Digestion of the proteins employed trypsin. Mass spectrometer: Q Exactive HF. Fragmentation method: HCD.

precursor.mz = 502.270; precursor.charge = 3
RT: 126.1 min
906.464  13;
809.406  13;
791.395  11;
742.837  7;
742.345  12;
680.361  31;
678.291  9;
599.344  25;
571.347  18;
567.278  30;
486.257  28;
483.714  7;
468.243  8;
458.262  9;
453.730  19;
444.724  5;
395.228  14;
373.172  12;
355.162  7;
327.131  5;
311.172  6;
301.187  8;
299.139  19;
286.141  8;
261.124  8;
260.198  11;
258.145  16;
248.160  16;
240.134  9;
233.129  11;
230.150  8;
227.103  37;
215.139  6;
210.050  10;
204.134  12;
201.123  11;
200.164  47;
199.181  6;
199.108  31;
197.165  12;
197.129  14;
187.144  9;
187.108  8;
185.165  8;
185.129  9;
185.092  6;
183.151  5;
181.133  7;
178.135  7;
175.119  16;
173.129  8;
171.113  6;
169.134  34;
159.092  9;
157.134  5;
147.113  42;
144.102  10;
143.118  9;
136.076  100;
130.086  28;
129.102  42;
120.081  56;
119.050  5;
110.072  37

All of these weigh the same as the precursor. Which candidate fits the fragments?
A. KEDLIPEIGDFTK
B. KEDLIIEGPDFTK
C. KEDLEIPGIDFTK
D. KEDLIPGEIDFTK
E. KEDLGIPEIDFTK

A
Number of matched b and y ions: 12 for A, 9 for B, 7 for C, 10 for D and 6 for E.

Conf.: 99%
Peak assignments: 120.081 imm F | 129.102 y1-H2O | 130.086 y1-NH3 | 147.113 y1 | 230.150 a2 | 240.134 b2-H2O | 248.160 y2 | 258.145 b2 | 286.141 internal IGD | 355.162 b3-H2O | 373.172 b3 | 395.228 y3 | 444.724 y8-H2O^2 | 453.730 y8^2 | 458.262 a4 | 468.243 b4-H2O | 486.257 b4 | 567.278 y5 | 571.347 a5 | 599.344 b5 | 680.361 y6 | 791.395 y7-H2O | 809.406 y7 | 906.464 y8